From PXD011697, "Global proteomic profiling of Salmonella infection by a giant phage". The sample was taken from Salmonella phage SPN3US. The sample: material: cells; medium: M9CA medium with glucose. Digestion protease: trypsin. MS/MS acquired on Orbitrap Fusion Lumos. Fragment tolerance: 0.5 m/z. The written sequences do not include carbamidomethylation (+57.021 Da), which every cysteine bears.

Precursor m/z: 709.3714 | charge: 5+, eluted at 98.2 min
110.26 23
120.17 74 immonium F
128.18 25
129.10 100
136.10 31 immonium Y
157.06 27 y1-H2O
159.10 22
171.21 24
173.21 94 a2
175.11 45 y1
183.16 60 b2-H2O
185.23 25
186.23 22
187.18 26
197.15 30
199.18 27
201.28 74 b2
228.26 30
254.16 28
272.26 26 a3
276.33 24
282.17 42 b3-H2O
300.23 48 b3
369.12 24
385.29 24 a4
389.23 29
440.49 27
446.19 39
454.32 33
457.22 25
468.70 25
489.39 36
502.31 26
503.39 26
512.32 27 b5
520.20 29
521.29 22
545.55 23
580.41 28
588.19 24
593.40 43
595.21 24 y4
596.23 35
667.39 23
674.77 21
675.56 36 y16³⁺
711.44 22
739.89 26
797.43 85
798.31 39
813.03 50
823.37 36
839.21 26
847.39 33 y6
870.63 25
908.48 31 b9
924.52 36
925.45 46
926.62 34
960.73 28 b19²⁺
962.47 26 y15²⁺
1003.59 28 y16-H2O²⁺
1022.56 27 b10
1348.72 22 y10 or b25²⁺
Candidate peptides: {"VTVLVGHDSNIASLLTALDFKPYQLHDQYER": "90%"}
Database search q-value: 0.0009
Observed mass: 3541.821 Da